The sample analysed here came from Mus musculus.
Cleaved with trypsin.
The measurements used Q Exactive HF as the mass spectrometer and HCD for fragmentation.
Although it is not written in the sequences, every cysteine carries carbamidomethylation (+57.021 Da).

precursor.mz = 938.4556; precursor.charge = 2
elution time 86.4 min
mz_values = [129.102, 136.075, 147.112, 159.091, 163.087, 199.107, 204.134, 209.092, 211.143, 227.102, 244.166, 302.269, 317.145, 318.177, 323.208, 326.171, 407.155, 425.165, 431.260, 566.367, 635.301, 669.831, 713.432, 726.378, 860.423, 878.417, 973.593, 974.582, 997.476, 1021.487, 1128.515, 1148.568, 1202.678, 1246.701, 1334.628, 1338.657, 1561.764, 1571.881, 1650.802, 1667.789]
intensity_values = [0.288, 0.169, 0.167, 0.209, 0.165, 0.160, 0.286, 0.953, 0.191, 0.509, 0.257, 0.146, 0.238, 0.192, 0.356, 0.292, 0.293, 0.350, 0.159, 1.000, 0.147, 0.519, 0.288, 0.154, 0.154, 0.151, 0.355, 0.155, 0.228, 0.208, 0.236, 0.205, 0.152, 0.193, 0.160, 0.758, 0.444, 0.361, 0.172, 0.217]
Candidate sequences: unknown